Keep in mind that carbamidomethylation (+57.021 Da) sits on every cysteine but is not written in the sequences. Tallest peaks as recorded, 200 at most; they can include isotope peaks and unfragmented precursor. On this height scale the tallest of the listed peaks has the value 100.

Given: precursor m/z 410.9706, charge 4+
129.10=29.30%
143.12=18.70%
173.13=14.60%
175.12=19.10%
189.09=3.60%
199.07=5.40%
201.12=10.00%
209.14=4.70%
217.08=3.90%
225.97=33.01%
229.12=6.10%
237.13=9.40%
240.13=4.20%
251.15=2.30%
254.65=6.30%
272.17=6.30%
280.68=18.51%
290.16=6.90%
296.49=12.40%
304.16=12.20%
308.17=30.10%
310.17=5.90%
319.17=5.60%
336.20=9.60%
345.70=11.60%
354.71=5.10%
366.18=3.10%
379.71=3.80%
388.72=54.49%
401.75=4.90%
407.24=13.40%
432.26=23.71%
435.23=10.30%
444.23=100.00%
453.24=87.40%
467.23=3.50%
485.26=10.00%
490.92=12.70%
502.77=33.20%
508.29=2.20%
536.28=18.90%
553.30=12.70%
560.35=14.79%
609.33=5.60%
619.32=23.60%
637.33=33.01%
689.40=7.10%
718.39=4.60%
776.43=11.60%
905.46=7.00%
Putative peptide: GIHVETVESEKKER
Estimated probability: 0.99
Modifications: none
Theoretical neutral mass: 1639.8529 Da
Precursor error: +0.2 ppm
Bond coverage: 12 of 13
Neutral mass: 1639.853 Da
Annotated peaks:
a2 143.12
internal TV-CO 173.13
y1 175.12
internal ES-CO 189.09
internal ES-H2O 199.07
internal TV 201.12
internal HV-CO 209.14
internal ES 217.08
internal VE 229.12
internal HV 237.13
internal IH 251.15
y4-NH3^2+ 272.17
y4^2+ 280.68
b3-H2O 290.16
y2 304.16
b3 308.17
b6-H2O^2+ 310.17
b6^2+ 319.17
y5-H2O^2+ 336.20
internal HVE 366.18
y6-H2O^2+ 379.71
y6^2+ 388.72
b4 407.24
y3 432.26
y7-H2O^2+ 444.23
y7^2+ 453.24
internal HVET 467.23
y12^3+ 490.92
y8^2+ 502.77
a5 508.29
b5 536.28
y9^2+ 553.30
y4 560.35
b6-H2O 619.32
b6 637.33
y5 689.40
b7-H2O 718.39
y6 776.43
y7 905.46

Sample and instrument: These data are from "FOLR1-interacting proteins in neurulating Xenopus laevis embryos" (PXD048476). The sample material stems from Xenopus laevis. Peptides were produced with trypsin as the protease. Instrument of acquisition: Q Exactive.